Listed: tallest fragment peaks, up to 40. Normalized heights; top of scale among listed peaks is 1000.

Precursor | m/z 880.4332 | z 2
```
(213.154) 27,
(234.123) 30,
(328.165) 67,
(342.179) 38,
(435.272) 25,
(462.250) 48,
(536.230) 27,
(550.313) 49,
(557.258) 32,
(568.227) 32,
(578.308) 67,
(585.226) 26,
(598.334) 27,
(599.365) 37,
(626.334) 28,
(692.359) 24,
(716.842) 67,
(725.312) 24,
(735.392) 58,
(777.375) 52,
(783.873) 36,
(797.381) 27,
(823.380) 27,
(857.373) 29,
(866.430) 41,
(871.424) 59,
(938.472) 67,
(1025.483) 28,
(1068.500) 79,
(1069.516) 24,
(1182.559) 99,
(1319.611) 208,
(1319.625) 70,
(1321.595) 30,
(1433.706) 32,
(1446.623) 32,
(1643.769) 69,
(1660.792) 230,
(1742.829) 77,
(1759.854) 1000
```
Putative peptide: VPMIHNMAMHYLFR [0.99]
Formula: C80H122N22O17S3 | Precursor mass error: -0.1 ppm | Matched intensity: 73% | Backbone bonds with an ion: 10 of 13 | Protein match: Alpha-1-antitrypsin 1-6 (Serpina1f, Q9DCQ7) | Organism: Mus musculus | Order not fixed by the main ion series: P2-M3, L12-R14
Interpreted peaks:
ion	m/z
precursor	1759.85
y13	1660.79
y10	1319.61
y9	1182.56
y8	1068.50
y13-NH3	1643.77
b3	328.17
y11++	716.84
b5	578.31
precursor-H2O++	871.42
y5	735.39
a5	550.31
y6	866.43
b9	1025.48
b7	823.38
y4	598.33
y3	435.27
b6	692.36

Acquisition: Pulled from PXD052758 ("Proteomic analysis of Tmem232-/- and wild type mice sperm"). The sample originates from Mus musculus. Sample details: material: sperm from caudal epididymis; time: 8 weeks old; multiplexed genotypes: Tmem232 knockout and wild type. The protease here was trypsin. Spectra were acquired on timsTOF Pro. Fragment peaks have been charge-reduced to 1+ wherever their charge could be determined.